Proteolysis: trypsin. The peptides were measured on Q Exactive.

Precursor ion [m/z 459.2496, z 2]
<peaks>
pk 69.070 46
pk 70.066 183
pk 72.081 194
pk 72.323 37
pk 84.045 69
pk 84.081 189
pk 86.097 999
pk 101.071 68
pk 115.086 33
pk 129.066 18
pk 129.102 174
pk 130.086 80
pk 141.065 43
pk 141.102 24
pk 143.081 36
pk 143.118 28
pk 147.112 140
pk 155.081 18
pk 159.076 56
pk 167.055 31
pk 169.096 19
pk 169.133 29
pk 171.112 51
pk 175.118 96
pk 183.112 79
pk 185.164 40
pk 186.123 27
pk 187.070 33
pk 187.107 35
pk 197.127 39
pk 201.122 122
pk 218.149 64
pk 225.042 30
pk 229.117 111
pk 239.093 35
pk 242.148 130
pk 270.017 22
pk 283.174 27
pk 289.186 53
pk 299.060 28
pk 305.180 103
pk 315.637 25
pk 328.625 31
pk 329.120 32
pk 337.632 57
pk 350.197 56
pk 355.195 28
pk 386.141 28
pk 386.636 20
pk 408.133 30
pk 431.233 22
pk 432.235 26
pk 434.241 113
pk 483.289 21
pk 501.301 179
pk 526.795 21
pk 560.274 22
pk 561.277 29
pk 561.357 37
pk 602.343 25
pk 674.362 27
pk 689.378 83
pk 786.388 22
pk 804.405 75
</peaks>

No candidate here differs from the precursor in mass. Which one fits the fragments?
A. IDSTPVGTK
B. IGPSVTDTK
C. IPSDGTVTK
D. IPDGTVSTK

Option A.

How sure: 99%
Annotation:
70.066: imm. P
72.081: imm. V
84.081: imm. K-NH3
86.097: imm. L/I
129.102: y1-H2O
130.086: y1-NH3
141.065: internal GT-H2O
147.112: y1
159.076: internal GT
169.133: internal PV-CO
197.127: internal PV
201.122: a2
229.117: b2
242.148: y5-H2O++
305.180: y3
355.195: internal TPVG
483.289: y5-H2O
501.301: y5
602.343: y6
689.378: y7
786.388: y8-H2O
804.405: y8